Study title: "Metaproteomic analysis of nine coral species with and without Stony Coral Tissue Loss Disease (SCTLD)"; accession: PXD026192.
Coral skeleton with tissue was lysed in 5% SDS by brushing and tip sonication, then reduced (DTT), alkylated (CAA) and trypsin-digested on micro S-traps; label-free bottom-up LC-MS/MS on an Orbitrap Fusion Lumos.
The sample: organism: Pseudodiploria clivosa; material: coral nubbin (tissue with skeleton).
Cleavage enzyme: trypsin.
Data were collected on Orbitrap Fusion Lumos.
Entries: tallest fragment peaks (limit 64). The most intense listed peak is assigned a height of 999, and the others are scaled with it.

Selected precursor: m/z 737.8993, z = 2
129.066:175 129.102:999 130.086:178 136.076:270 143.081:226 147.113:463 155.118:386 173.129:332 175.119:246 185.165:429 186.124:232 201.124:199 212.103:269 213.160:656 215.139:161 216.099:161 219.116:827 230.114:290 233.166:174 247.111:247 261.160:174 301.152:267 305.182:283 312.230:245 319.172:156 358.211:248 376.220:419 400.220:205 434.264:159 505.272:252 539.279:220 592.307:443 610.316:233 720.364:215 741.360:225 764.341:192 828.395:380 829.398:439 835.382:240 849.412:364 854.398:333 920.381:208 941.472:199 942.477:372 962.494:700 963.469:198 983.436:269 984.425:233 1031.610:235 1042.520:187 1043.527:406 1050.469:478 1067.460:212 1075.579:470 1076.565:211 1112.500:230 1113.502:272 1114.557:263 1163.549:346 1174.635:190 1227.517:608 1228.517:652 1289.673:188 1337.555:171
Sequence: GKN[Deamidated]VIIEQSFGGPK (almost certain)
PTMs: deamidation on N3 | Elemental formula: C66H107N17O21 | Theoretical neutral mass: 1473.7827 Da | Cleavages seen: 10 of 13 | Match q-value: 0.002 | Residues whose order the peaks leave open: G1-K2, G11-P13
Interpreted peaks: {"129.102": "y1-H2O", "130.086": "y1-NH3", "147.113": "y1", "186.124": "b2", "212.103": "internal-GGP", "301.152": "b3", "358.211": "y4", "400.220": "b4", "505.272": "y5", "592.307": "y6", "720.364": "y7", "849.412": "y8", "962.494": "y9", "1075.579": "y10", "1174.635": "y11", "1289.673": "y12"}